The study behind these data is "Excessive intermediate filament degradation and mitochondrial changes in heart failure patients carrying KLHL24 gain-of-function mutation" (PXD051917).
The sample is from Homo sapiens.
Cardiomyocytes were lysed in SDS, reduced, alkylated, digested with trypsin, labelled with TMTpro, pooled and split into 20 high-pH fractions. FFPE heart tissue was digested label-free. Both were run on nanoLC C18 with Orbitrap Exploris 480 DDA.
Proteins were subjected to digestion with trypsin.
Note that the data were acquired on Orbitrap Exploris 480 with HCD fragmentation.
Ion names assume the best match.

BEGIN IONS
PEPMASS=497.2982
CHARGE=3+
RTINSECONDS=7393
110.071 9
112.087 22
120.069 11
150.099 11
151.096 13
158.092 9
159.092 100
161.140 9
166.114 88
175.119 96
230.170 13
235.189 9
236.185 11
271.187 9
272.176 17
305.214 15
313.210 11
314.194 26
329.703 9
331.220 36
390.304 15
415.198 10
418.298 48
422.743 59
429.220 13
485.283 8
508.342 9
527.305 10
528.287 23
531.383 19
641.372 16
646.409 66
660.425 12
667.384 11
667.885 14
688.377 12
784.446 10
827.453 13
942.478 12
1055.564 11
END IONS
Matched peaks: {"175.119": "y1 +R", "331.220": "y2 +R", "166.114": "y2++", "329.703": "y5++ +LVD", "422.743": "y6++ +W", "418.298": "b1 +[+304.2071]-L", "531.383": "b2 +L", "646.409": "b3 +D", "158.092": "y1-NH3", "313.210": "y2-H2O", "314.194": "y2-NH3", "429.220": "y3-NH3", "527.305": "y4-H2O", "528.287": "y4-NH3", "641.372": "y5-NH3", "827.453": "y6-NH3", "942.478": "y7-NH3", "1055.564": "y8-NH3", "390.304": "a1", "415.198": "internal LDW", "112.087": "R-NH3 immonium", "159.092": "W immonium", "305.214": "whole tag"}
Sequence: [+304.2071]-LLDWLVDRR
Estimated confidence: near certain
Modifications: a TMTpro tag on the N-terminus
Chemical formula: C62[13C]7H113N17[15N]2O17
Matched intensity: 79%
Backbone bonds with an ion: 6 of 8
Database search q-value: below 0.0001
Source protein: CDK5 regulatory subunit-associated protein 3 (CDK5RAP3, Q96JB5)
Position in protein: 16-24
Protein's organism: Homo sapiens
Neutral mass: 1488.873 Da